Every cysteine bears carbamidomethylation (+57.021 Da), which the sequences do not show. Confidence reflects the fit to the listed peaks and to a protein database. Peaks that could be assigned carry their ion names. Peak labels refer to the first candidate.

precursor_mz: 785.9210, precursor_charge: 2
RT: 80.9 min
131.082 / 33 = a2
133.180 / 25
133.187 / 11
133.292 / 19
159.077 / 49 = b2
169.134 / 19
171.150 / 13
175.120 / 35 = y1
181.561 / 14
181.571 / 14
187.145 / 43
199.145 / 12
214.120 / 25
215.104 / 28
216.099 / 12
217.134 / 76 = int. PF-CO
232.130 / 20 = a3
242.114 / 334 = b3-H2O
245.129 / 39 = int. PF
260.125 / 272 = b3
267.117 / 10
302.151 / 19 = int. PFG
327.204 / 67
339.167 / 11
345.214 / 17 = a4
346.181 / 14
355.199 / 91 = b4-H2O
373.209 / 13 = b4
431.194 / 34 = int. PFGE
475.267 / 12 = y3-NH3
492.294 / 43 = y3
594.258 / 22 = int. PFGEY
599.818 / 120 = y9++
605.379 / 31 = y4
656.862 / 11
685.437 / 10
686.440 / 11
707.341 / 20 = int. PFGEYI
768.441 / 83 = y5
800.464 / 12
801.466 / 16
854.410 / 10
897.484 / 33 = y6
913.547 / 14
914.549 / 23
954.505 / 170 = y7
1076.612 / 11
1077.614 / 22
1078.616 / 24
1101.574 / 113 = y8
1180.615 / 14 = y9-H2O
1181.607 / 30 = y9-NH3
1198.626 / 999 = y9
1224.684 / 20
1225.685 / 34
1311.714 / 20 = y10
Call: SATIPFGEYIFK[Acetyl]R, 0.99
Elemental formula: C75H111N17O20
Error: +5.3 ppm
Share of listed intensity explained: 83%
Species: Saccharomyces cerevisiae
Precursor neutral mass: 1569.827 Da

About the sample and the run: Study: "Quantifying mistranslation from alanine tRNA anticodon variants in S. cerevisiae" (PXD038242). Species of origin: Saccharomyces cerevisiae. Sample conditions: material: cells; medium: medium lacking leucine and uracil. The proteins were cleaved with trypsin. For these measurements the instrument was Orbitrap Eclipse and fragmentation was done by HCD.